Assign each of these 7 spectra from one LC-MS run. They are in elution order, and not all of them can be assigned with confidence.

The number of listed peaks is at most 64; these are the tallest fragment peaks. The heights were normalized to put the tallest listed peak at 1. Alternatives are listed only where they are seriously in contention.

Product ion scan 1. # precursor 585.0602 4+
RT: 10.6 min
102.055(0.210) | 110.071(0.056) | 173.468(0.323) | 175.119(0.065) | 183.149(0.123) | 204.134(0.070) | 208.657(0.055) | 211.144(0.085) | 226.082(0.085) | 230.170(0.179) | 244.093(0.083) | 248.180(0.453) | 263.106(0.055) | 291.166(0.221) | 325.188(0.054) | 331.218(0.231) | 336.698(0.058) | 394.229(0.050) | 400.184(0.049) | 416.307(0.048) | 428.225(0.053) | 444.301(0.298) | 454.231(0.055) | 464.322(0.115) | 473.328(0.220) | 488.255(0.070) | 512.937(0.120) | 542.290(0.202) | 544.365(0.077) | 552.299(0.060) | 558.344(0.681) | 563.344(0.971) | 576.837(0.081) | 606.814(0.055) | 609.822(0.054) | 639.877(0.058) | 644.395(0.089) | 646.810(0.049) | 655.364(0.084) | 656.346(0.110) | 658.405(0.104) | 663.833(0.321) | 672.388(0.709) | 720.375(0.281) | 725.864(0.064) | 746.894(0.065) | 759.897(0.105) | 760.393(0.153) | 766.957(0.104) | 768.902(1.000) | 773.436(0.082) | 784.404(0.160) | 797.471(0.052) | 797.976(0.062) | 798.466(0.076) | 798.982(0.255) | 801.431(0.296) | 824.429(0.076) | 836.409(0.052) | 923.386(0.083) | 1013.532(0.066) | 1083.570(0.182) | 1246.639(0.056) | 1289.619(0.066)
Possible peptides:
- (tmt)-TLNNEPLNEPSNQH(cam)SK(tmt)	70%
Fragment assignments:
y7: 1083.570
y7++: 542.290
y8++: 606.814
y9++: 663.833
y10++: 720.375
y11++: 768.902
y11+++: 512.937
b1: 331.218
b2: 444.301
b3: 558.344
b4: 672.388
b5: 801.431
y11-H2O++: 759.897
y11-NH3++: 760.393
b4-NH3: 655.364
b5-NH3: 784.404
a2: 416.307
a4: 644.395
a5: 773.436
internal PL-CO: 183.149
internal PL: 211.144
internal NE-H2O: 226.082
internal NE: 244.093
internal PLN: 325.188
internal NEPL: 454.231
E immonium: 102.055
H immonium: 110.071
cleaved tag: 230.170

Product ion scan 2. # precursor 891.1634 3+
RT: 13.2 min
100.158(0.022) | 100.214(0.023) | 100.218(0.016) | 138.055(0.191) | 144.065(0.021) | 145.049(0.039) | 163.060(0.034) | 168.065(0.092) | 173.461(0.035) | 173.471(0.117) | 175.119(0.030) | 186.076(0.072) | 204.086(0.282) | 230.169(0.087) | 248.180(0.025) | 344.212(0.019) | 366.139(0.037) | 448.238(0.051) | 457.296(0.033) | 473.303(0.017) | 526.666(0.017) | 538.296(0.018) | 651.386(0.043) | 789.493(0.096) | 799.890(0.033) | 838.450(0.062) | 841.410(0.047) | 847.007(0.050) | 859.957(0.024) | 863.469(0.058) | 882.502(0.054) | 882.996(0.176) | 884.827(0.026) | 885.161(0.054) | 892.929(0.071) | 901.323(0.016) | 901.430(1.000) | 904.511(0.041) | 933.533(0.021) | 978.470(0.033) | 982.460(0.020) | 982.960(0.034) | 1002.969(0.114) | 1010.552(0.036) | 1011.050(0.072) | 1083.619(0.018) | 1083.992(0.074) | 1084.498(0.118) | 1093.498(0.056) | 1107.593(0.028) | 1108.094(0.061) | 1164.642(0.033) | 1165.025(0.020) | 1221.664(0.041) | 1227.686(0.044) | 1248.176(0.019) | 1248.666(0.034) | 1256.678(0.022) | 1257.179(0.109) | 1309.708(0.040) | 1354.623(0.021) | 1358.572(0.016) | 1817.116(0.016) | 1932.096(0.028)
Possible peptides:
- (tmt)-NIYGEGDDK(tmt)K(tmt)PDTSSK(tmt) isolated at M+1	85%
Mods: a TMT 6/10/11-plex tag on the N-terminus, a TMT 6/10/11-plex tag on K9, a TMT 6/10/11-plex tag on K10 and a TMT 6/10/11-plex tag on K16; Chemical formula: C105[13C]16H196N24[15N]4O38; Backbone bonds with an ion: 6 of 15; Protein's organism: Chaetomium thermophilum
Fragment assignments:
y4: 651.386
y6: 863.469
y8++: 789.493
y9++: 847.007
y14++: 1107.593
b1: 344.212
b2: 457.296
b7: 978.470
b8: 1093.498
b10++: 904.511
b12++: 1010.552
parent-H2O+++: 884.827
parent-NH3+++: 885.161
cleaved tag: 230.169
b12++ iso1: 1011.050
y14++ iso1: 1108.094

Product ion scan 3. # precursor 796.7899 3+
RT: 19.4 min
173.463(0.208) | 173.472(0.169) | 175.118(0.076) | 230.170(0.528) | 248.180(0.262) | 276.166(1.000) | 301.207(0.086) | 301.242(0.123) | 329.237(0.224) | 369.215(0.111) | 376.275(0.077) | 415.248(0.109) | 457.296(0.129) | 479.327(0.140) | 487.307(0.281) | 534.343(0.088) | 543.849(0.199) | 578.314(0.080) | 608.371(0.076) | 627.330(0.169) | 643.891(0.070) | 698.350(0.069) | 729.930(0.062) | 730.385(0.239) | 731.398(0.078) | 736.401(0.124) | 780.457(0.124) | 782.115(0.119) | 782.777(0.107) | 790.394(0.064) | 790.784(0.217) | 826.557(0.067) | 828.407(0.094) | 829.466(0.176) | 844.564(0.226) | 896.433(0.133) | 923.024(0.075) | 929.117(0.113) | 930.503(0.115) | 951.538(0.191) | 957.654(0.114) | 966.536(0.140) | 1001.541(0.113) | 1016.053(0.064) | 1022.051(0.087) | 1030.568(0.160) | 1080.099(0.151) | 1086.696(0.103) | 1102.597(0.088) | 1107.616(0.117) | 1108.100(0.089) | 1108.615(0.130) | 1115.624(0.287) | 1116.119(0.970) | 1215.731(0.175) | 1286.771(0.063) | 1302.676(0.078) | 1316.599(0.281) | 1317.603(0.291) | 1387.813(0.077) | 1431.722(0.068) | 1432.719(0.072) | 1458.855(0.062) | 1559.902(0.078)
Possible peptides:
- (tmt)-VQSGEVTATAEEIK(tmt)E(-h2o)K(tmt)	90%
Mods: a TMT 6/10/11-plex tag on the N-terminus, a TMT 6/10/11-plex tag on K14, dehydration on E15 and a TMT 6/10/11-plex tag on K16; Chemical formula: C96[13C]12H181N22[15N]3O34; Backbone bonds with an ion: 14 of 15; Protein's organism: Chaetomium thermophilum
Fragment assignments:
y1: 376.275
y2: 487.307
y3: 844.564
y4: 957.654
y4++: 479.327
y5: 1086.696
y5++: 543.849
y6: 1215.731
y6++: 608.371
y7: 1286.771
y7++: 643.891
y8: 1387.813
y9: 1458.855
y9++: 729.930
y10: 1559.902
y10++: 780.457
y13++: 923.024
y14++: 966.536
y15++: 1030.568
b1: 329.237
b2: 457.296
b5: 730.385
b6: 829.466
b7: 930.503
b8: 1001.541
b9: 1102.597
b11: 1302.676
b12: 1431.722
b14++: 951.538
y3-H2O: 826.557
y15-NH3++: 1022.051
a1: 301.242
parent-H2O+++: 790.784
cleaved tag: 230.170
b12 iso1: 1432.719

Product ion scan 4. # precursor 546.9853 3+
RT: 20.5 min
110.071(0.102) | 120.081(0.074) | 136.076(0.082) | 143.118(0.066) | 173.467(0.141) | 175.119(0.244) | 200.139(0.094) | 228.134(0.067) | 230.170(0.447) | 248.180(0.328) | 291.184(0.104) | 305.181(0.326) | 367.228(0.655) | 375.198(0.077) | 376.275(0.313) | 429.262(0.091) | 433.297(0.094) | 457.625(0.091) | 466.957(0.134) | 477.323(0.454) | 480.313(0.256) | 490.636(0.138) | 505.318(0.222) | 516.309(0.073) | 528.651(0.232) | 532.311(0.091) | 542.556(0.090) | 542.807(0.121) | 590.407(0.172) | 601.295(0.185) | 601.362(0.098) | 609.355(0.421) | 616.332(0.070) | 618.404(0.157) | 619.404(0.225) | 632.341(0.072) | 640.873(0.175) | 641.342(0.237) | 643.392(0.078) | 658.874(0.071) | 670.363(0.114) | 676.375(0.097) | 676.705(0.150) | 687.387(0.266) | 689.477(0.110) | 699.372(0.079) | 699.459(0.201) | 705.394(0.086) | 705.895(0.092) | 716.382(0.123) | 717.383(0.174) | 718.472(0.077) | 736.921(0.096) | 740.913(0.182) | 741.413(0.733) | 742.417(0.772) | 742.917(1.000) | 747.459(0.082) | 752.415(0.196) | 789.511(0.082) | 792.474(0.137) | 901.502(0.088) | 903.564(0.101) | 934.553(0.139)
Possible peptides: not identified

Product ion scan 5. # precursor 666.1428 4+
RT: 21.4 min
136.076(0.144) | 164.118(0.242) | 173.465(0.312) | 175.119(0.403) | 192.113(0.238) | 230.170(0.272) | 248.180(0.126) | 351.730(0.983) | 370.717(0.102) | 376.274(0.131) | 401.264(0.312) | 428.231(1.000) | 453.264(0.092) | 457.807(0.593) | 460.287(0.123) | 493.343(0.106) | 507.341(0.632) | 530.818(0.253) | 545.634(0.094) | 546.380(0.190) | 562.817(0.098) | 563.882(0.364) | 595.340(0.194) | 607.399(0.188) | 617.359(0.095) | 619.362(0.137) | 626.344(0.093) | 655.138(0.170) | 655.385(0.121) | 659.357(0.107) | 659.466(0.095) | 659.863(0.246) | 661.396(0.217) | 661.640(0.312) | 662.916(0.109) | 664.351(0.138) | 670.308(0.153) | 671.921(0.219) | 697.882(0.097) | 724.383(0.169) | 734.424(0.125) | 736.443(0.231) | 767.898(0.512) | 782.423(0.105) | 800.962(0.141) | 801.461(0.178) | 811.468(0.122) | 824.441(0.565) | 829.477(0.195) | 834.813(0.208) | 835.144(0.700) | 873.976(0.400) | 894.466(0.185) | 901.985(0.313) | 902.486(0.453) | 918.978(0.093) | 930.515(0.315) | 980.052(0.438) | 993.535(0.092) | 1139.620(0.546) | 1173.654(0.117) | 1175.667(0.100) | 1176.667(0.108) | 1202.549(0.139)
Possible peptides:
- (tmt)-K(tmt)DVLVLSEEEGGK(tmt)ETALR isolated at M+1	99%
Mods: a TMT 6/10/11-plex tag on the N-terminus, a TMT 6/10/11-plex tag on K1 and a TMT 6/10/11-plex tag on K13; Chemical formula: C108[13C]12H205N26[15N]3O37; Backbone bonds with an ion: 12 of 17; Protein's organism: Chaetomium thermophilum
Fragment assignments:
y1: 175.119
y4: 460.287
y8++: 530.818
y9++: 595.340
y10++: 659.863
y11++: 724.383
y12++: 767.898
y13++: 824.441
y14++: 873.976
y15++: 930.515
y16++: 980.052
b2++: 351.730
b3++: 401.264
b4++: 457.807
b5++: 507.341
b6++: 563.882
b7++: 607.399
b8++: 671.921
b9++: 736.443
b10++: 800.962
b11++: 829.477
b14+++: 734.424
b8-H2O++: 662.916
parent-NH3++++: 661.640
cleaved tag: 230.170
b10++ iso1: 801.461

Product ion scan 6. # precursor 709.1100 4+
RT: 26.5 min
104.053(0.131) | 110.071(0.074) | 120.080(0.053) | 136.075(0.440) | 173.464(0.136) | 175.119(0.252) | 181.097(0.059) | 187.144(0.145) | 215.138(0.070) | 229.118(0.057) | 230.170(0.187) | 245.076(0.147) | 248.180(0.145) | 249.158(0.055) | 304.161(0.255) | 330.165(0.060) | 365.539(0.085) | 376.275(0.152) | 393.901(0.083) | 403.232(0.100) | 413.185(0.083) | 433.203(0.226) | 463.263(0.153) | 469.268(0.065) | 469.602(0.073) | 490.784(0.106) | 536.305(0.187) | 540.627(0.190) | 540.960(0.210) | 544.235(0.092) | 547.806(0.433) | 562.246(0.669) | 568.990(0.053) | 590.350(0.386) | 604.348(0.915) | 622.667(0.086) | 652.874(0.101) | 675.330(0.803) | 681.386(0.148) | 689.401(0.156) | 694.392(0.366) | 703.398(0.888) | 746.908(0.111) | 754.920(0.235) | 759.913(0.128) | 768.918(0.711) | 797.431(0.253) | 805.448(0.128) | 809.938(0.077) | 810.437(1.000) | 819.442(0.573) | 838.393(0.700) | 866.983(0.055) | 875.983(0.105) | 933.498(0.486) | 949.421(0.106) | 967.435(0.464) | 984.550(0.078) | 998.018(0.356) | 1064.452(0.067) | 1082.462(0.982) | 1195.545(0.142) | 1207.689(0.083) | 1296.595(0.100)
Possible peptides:
- (tmt)-GVFRPGHNLPTMTIDEYLEEER isolated at M+1	99%
Mods: a TMT 6/10/11-plex tag on the N-terminus; Chemical formula: C122[13C]4H195N32[15N]O39S; Backbone bonds with an ion: 15 of 21; Protein's organism: Chaetomium thermophilum
Fragment assignments:
y1: 175.119
y2: 304.161
y3: 433.203
y4: 562.246
y5: 675.330
y6: 838.393
y7: 967.435
y8: 1082.462
y9: 1195.545
y10: 1296.595
b7++: 490.784
b8++: 547.806
b8+++: 365.539
b9: 1207.689
b9++: 604.348
b9+++: 403.232
b10++: 652.874
b11++: 703.398
b11+++: 469.268
b12++: 768.918
b13++: 819.442
b14++: 875.983
b15++: 933.498
b15+++: 622.667
b16++: 998.018
y4-H2O: 544.235
y7-H2O: 949.421
y8-H2O: 1064.452
b11-H2O++: 694.392
b12-H2O++: 759.913
b13-H2O++: 810.437
b14-H2O++: 866.983
internal TI-CO: 187.144
internal TI: 215.138
internal ID: 229.118
internal DE: 245.076
internal TID: 330.165
M immonium: 104.053
H immonium: 110.071
F immonium: 120.080
Y immonium: 136.075
cleaved tag: 230.170
b11+++ iso1: 469.602

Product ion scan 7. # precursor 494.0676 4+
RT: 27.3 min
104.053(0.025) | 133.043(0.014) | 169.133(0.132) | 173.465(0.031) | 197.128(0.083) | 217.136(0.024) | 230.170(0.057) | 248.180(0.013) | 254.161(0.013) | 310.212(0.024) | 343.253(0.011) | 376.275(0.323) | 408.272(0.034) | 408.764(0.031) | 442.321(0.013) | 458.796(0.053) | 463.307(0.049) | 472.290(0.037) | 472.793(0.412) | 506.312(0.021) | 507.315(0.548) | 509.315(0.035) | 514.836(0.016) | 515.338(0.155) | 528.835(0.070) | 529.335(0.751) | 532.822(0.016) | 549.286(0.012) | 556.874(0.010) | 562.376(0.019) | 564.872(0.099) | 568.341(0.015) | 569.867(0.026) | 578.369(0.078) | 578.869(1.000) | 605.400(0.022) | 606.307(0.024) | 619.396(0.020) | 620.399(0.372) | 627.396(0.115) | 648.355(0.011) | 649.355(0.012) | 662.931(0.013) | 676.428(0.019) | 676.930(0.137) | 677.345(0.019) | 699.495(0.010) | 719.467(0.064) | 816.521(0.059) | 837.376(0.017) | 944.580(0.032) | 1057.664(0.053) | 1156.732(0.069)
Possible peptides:
- (tmt)-K(tmt)VEELVPVIMK(tmt) isolated at M+1	99%
Mods: a TMT 6/10/11-plex tag on the N-terminus, a TMT 6/10/11-plex tag on K1 and a TMT 6/10/11-plex tag on K11; Chemical formula: C83[13C]12H165N16[15N]3O22S; Backbone bonds with an ion: 8 of 10; Protein's organism: Chaetomium thermophilum
Fragment assignments:
y1: 376.275
y2: 507.315
y2++: 254.161
y3: 620.399
y4: 719.467
y5: 816.521
y5++: 408.764
y7++: 514.836
b3++: 408.272
b4: 944.580
b4++: 472.793
b5: 1057.664
b5++: 529.335
b6: 1156.732
b6++: 578.869
b7++: 627.396
b8++: 676.930
b6-H2O++: 569.867
internal VP-CO: 169.133
internal VP: 197.128
internal LVP: 310.212
M immonium: 104.053
cleaved tag: 230.170
y7++ iso1: 515.338

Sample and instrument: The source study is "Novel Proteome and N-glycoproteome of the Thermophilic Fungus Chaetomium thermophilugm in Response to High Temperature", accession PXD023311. Species sampled: Thermochaetoides thermophila. Conditions of this sample: strain: CGMCC 3.17990; material: mycelium; medium: CCM medium; time: 3 days growth; temperature: 30, 50 and 55 °C mixed in one TMT set; fraction: 15. Proteins were cut into peptides with trypsin. Instrument used: Q Exactive Plus. Fragmentation used: HCD.